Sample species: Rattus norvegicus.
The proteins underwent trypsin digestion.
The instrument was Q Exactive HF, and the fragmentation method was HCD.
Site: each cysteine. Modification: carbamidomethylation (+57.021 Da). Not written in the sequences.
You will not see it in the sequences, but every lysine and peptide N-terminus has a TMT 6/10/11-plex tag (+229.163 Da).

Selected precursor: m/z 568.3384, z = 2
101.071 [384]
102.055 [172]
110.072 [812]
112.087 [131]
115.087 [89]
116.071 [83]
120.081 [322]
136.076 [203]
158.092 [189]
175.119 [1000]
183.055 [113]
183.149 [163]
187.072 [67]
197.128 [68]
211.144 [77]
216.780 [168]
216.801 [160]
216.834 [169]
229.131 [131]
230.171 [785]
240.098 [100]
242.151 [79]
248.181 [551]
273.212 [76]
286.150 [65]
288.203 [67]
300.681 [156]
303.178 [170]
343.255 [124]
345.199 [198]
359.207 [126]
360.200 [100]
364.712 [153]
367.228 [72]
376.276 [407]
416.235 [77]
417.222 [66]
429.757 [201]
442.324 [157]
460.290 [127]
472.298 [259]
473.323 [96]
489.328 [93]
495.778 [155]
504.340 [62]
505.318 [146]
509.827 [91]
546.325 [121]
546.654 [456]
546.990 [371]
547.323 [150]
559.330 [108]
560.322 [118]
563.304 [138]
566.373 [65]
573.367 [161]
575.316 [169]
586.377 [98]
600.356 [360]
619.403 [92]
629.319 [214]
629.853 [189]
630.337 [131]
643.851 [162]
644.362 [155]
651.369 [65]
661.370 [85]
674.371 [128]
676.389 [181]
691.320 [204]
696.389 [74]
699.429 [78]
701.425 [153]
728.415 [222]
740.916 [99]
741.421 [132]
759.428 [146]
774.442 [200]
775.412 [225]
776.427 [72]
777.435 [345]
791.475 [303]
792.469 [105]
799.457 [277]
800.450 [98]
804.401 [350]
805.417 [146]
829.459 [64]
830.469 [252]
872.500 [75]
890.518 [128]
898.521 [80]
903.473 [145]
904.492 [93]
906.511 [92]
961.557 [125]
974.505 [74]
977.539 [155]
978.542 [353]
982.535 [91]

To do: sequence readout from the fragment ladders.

Neutral precursor mass: 1134.662 Da, from m/z 568.3384 at charge 2+.

Stepping through the y ions from the C-terminus, beginning from water plus a proton (19.018):
y1 175.119: +156.101 = R
y? 460.290: +285.171 = a gap, not read here
y? 573.367: +113.077 = L/I
y? 791.475: +218.108 = possibly A + F
What remains between the final y ion and the whole peptide (MH+)? 344.19 = D with the terminal +229.16

We read the b series from the N-terminus, starting from a proton (1.007):
b1 345.199: +344.192 = D with the terminal +229.16
b2 416.235: +71.036 = A
b3 563.304: +147.069 = F
b4 676.389: +113.085 = L/I
b5 777.435: +101.046 = T
b6 890.518: +113.083 = L/I
b7 961.557: +71.039 = A
Remainder from the last b ion to MH+ minus water: 156.10 = R

DAFLTLAR is the matched peptide, and its calculated mass is 1134.660 Da. The steps do not tell L from I, so the letters chosen there are not shown by the ladders.

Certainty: confident
What each peak is: 112.087: Imm-R-NH3, 120.081: Imm-F, 158.092: y1-NH3+, 175.119: y1+, 229.131: y2-NH3+, 230.171: tag ion, 345.199: b1+, 416.235: b2+, 460.290: y4+, 559.330: precursor-H2O++, 563.304: b3+, 573.367: y5+, 676.389: b4+, 759.428: b5-H2O+, 777.435: b5+, 791.475: y7+, 872.500: b6-H2O+, 890.518: b6+, 961.557: b7+